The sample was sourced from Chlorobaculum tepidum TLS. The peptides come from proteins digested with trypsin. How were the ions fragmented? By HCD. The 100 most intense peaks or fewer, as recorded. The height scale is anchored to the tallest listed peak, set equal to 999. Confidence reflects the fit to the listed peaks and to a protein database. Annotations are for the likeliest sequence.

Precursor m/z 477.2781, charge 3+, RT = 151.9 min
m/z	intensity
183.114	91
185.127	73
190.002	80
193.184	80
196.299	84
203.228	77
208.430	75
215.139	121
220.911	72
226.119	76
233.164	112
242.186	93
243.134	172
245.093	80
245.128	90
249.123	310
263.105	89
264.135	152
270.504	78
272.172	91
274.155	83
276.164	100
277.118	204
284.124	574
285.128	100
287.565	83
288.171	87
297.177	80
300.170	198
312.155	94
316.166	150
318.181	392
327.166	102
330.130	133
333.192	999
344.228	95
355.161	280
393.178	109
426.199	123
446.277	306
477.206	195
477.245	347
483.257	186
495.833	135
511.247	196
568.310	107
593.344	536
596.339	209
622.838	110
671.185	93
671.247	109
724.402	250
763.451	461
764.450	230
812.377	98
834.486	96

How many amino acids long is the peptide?
13 residues long.

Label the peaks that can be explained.
242.186 (b2), 284.124 (internal PAD), 285.128 (internal PAD 13C), 297.177 (y4++), 316.166 (y2-NH3), 318.181 (internal GLF), 333.192 (y2), 355.161 (internal PADA), 426.199 (internal PADAA), 446.277 (y3), 593.344 (y4), 596.339 (b6), 724.402 (b8), 763.451 (y6), 764.450 (y6 13C), 834.486 (y7)

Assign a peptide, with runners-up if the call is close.
LKPADAAGLFLWK (prob. 0.99)